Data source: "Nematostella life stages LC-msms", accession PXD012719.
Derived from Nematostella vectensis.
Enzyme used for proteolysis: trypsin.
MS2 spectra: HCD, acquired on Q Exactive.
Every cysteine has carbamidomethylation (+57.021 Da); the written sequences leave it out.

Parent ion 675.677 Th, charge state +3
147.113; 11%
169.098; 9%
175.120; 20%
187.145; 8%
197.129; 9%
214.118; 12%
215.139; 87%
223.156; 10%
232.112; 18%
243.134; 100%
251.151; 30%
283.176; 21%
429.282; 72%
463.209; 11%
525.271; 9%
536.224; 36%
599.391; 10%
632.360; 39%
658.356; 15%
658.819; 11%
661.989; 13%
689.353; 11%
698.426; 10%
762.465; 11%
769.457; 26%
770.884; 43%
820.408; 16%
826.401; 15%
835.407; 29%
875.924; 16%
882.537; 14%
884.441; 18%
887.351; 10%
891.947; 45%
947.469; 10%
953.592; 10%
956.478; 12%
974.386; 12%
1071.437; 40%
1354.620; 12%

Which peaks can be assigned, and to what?
y1 +K at 147.11, y4 +PGK at 429.28, y6 +GI at 599.39, y7 +Y at 762.47, y12(2+) at 689.35, y13(2+) +Y at 770.88, y14(2+) +E at 835.41, y15(2+) +I at 891.95, y16(2+) +E at 956.48, b2 +LE at 243.13, b15(2+) at 875.92, y14-H2O(2+) at 826.40, y16-H2O(2+) at 947.47, a2 at 215.14, internal-PGK at 283.18

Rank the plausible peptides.
LEIEYDEDQKYGIPGKK (prob. 99%)

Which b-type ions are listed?
b2 and b15.